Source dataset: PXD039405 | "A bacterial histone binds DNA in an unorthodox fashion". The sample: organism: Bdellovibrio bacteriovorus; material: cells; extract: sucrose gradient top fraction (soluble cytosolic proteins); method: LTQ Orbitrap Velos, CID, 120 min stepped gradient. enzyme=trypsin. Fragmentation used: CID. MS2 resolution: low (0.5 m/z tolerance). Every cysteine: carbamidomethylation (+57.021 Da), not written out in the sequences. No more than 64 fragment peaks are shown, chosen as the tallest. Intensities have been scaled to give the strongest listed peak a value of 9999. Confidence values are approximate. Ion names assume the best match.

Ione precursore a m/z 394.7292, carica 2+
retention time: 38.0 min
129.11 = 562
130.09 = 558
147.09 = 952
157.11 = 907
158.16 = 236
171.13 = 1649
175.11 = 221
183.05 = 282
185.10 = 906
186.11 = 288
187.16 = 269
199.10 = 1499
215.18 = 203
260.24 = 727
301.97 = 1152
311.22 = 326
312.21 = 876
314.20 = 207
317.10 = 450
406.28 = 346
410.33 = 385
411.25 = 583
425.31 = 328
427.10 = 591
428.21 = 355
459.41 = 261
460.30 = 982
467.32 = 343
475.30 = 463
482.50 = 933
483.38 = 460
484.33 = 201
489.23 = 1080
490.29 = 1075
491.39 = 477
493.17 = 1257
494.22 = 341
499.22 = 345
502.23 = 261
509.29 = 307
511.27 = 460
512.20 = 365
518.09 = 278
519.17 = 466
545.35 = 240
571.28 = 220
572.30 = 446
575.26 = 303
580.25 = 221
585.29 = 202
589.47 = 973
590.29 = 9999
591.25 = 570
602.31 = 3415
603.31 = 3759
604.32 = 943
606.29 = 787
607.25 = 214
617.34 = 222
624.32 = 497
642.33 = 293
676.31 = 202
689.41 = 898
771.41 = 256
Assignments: y(1) +K at 147.09, y(3) +LG at 317.10, y(5) +SA at 475.30, y(6) +D at 590.29, y(7) +V at 689.41, b(2) +VV at 199.10, b(3) +D at 314.20, b(6) +SAL at 585.29, b(7) +G at 642.33, y(1)-H2O at 129.11, y(6)-H2O at 572.30, b(7)-H2O at 624.32, a(2) at 171.13, y(6) isotope at 591.25
Leading candidate: VVDSALGK, probability 99%
Modifications: none
Molecular formula: C34H61N9O12
Share of listed intensity explained: 37%
From protein: Protein BatD (batD, Q6MJI6)
Species: Bdellovibrio bacteriovorus
Observed mass: 787.444 Da